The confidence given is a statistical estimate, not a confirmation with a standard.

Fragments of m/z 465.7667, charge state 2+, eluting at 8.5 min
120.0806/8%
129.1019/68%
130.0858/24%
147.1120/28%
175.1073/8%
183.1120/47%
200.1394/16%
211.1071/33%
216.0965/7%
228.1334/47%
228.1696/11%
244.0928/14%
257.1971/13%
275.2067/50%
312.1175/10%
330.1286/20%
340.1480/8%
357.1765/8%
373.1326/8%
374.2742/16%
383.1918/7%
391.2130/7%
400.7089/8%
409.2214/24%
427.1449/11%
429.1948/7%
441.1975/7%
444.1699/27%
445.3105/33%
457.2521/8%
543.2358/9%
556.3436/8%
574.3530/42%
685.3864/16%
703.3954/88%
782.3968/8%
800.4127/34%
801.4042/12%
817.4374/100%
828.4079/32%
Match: LNEEAVKK (very strong, 99%)
Molecular formula: C40H71N11O14 | Monoisotopic mass: 929.5182 Da | Error: +0.7 ppm | Cleavages seen: 7 of 7 | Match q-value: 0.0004 | Protein: Alpha-2-macroglobulin (A2M, P01023) | Observed mass: 929.519 Da | Termini: one end was not made by the enzyme | Order not shown by the fragments: none
What each peak is: 147.1120 = y1, 275.2067 = y2, 374.2742 = y3, 445.3105 = y4, 574.3530 = y5, 703.3954 = y6, 817.4374 = y7, 409.2214 = y7^2, 228.1334 = b2, 357.1765 = b3, 129.1019 = y1-H2O, 130.0858 = y1-NH3, 257.1971 = y2-H2O, 556.3436 = y5-H2O, 685.3864 = y6-H2O, 800.4127 = y7-NH3, 400.7089 = y7-NH3^2, 211.1071 = b2-NH3, 340.1480 = b3-NH3, 200.1394 = a2, 457.2521 = precursor-NH3^2, 216.0965 = int. NE-CO, 228.1696 = int. VK, 244.0928 = int. NE, 312.1175 = int. EEA-H2O, 330.1286 = int. EEA, 373.1326 = int. NEE, 429.1948 = int. EEAV, 444.1699 = int. NEEA

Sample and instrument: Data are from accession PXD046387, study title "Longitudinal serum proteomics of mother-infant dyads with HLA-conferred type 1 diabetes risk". The sample derives from Homo sapiens. Conditions of this sample: material: cord blood serum; clinical group: HLA-conferred type 1 diabetes risk; time: birth. The peptides result from digestion with trypsin. Data were collected with HCD fragmentation on Q Exactive HF.